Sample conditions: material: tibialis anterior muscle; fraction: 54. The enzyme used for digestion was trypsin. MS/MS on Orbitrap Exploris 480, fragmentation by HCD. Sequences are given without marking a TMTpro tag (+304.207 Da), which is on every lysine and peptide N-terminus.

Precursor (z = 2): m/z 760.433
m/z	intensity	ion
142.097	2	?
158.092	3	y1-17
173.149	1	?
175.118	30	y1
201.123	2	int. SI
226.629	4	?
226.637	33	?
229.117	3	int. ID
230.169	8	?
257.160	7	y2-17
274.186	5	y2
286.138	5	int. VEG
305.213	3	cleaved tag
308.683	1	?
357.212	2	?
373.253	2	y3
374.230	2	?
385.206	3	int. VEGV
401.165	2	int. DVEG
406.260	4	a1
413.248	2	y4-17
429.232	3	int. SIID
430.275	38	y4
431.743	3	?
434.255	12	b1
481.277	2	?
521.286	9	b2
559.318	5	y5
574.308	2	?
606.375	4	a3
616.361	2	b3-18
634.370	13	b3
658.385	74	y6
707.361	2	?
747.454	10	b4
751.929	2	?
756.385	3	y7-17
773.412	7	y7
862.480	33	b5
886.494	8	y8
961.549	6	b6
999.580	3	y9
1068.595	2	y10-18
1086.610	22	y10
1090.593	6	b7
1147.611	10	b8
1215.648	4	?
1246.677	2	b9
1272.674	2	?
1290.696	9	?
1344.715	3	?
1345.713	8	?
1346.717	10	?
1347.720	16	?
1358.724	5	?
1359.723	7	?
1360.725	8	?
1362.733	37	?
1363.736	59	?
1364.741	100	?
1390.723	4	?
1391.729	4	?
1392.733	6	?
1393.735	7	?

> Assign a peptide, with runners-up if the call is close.
1. ESIIDVEGVVR (prob. 0.99)